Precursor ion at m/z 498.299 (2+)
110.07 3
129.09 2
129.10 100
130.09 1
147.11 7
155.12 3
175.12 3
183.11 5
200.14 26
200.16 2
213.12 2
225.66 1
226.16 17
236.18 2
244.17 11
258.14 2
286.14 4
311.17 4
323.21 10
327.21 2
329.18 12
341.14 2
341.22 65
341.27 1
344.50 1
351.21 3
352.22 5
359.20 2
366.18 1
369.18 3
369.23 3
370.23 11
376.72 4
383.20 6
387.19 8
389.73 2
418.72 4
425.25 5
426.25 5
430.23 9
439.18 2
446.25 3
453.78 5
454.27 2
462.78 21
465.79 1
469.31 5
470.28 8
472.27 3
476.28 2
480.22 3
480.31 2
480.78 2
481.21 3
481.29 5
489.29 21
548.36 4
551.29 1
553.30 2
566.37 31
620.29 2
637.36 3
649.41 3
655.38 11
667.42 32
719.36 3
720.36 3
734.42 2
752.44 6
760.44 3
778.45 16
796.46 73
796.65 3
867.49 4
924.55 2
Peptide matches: {"AKETPKPPK": 0.99}
PTMs: none
Formula: C45H78N12O13
Intensity explained: 79%
Backbone bonds with an ion: 8 of 8
Order taken from the database: none
Assignments: 129.10 is y1-H2O, 130.09 is y1-NH3, 147.11 is y1, 183.11 is b2-NH3, 200.14 is b2, 226.16 is y2-H2O, 244.17 is y2, 258.14 is internal-KE, 311.17 is b3-H2O, 323.21 is y3-H2O, 327.21 is internal-TPK, 329.18 is b3, 341.22 is y3, 376.72 is b7 2+, 389.73 is y7-H2O 2+, 425.25 is b8 2+, 430.23 is b4, 453.78 is y8-H2O 2+, 454.27 is y8-NH3 2+, 462.78 is y8 2+, 469.31 is y4, 489.29 is precursor-H2O 2+, 566.37 is y5, 637.36 is b6-H2O, 649.41 is y6-H2O, 655.38 is b6, 667.42 is y6, 734.42 is b7-H2O, 752.44 is b7, 778.45 is y7-H2O, 796.46 is y7, 924.55 is y8

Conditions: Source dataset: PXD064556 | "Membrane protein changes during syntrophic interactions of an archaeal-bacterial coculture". The study's record names Nitratidesulfovibrio vulgaris str. Hildenborough and Methanococcus maripaludis S2. Sample details: treatment: monoculture; material: whole cells; medium: CCMA medium, anaerobic, 37 °C; time: stationary phase. Enzymatic digestion was performed using trypsin. The measurements used Orbitrap Exploris 480 as the mass spectrometer and HCD for fragmentation.